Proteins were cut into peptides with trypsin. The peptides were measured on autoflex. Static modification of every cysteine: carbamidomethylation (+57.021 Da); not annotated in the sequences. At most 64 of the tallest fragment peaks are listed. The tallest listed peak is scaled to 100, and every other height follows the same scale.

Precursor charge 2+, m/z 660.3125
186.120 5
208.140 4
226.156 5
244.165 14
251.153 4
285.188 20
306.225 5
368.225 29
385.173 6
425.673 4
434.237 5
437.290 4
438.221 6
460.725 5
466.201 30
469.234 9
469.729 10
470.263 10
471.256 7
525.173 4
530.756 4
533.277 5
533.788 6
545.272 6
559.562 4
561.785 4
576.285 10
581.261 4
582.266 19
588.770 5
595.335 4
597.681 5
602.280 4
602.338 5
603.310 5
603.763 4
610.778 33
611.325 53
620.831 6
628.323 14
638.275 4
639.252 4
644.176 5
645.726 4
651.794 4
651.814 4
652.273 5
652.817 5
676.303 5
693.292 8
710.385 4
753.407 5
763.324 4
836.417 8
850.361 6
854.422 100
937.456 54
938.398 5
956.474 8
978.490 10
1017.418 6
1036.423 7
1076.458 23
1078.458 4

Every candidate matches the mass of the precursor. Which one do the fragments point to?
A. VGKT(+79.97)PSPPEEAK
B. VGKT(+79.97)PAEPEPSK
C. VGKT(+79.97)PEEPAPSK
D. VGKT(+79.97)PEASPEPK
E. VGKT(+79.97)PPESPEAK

Chosen: D (VGKT(+79.97)PEASPEPK).

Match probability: 99%
Assigned peaks:
m/z 186.120: int(GK)
m/z 244.165: y2
m/z 285.188: b3
m/z 368.225: b4-98
m/z 466.201: b4
m/z 469.234: y9-98(2+)
m/z 470.263: y4
m/z 533.277: y10-98(2+)
m/z 561.785: y11-98(2+)
m/z 582.266: y10(2+)
m/z 610.778: y11(2+)
m/z 611.325: precursor-98(2+)
m/z 628.323: y6
m/z 651.794: precursor-17(2+)
m/z 763.324: b7
m/z 836.417: y8-18
m/z 850.361: b8
m/z 854.422: y8
m/z 937.456: y9-98
m/z 978.490: b10-98
m/z 1017.418: y9-18
m/z 1076.458: b10